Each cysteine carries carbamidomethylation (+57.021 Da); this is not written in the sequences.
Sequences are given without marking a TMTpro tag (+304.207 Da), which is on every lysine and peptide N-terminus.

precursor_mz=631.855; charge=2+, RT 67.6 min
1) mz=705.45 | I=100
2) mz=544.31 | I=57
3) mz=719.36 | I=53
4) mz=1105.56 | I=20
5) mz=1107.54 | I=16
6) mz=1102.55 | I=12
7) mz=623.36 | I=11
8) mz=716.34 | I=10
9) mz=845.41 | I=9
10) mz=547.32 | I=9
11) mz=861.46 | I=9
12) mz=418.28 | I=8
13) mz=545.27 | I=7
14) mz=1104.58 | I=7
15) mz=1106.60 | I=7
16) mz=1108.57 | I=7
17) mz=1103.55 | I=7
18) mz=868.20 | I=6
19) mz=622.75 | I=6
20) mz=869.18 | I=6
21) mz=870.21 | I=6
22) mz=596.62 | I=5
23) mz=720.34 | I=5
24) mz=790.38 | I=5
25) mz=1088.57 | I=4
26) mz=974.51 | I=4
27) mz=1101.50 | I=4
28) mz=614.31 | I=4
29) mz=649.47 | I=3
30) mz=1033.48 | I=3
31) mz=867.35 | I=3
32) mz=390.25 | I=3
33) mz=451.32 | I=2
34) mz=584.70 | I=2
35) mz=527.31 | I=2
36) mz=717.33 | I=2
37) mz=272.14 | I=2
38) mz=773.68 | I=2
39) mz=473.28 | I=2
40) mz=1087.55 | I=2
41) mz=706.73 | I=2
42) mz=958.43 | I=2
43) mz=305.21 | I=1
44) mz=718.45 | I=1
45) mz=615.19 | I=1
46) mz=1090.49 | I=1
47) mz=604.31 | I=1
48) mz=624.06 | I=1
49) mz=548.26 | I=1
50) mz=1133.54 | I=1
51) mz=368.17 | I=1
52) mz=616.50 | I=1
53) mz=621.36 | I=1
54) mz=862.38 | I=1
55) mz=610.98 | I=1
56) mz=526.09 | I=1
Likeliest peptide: LEGDAALNR
P(correct): 99%
Modified residues: only the fixed ones | Calculated monoisotopic mass: 1261.6951 Da | Bonds covered: 7 of 8 | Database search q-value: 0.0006 | From protein: Protein SGT1 homolog (SUGT1, Q9Y2Z0) | Species: Homo sapiens
Marked peaks: 544.31 y5; 716.34 y7; 845.41 y8; 418.28 b1; 547.32 b2; 719.36 b4; 790.38 b5; 861.46 b6; 974.51 b7; 1088.57 b8; 527.31 y5-NH3; 390.25 a1; 622.75 prec-H2O++; 545.27 y5 isotope; 548.26 b2 isotope; 717.33 y7 isotope; 720.34 b4 isotope; 862.38 b6 isotope

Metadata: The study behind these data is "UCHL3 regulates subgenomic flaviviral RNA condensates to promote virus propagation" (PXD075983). The sample derives from Homo sapiens. Recorded for this sample: strain: HEK293; material: streptavidin pulldown of cell lysate; extract: biotinylated proteins (BASU proximity labelling, streptavidin enrichment); mixed conditions: ZIKV sfRNA-BoxB or control RNA motif, Zika virus or mock infection. enzyme=trypsin. Acquired on Q Exactive HF with CID. Fragment tolerance: 0.5 m/z.